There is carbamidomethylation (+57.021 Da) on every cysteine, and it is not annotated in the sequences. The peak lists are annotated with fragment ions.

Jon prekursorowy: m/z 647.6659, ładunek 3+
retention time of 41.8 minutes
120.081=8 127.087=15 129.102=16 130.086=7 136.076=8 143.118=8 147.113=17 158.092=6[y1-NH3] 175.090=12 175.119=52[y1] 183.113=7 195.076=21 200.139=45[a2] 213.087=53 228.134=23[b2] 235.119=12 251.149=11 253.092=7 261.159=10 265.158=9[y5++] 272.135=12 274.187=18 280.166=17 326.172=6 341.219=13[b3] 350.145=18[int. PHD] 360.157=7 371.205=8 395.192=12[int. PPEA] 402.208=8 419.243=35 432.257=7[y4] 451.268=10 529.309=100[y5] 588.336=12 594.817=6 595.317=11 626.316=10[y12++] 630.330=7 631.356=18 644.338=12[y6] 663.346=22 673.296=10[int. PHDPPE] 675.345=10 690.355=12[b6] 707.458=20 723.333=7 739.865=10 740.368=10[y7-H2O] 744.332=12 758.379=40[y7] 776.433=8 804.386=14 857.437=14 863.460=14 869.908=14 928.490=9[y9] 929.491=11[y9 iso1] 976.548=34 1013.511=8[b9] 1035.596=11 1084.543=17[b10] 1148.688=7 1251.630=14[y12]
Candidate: NLLPHDPPEAVNDPSGIR
Reliability: confident, 99%
Alternative assignments: none close
PTMs: none | Chemical formula: C84H133N25O28 | Theoretical neutral mass: 1939.9752 Da | Error: +0.4 ppm | Explained intensity: 43% | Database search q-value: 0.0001 | Order taken from the database: N1-L2, P4-D6, P7-E9, S15-I17

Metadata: Recorded for this sample: organism: Metallosphaera javensis; material: whole cells; treatment: none (host monoculture). Digestion protease: trypsin. Setup: Orbitrap Exploris 480, HCD.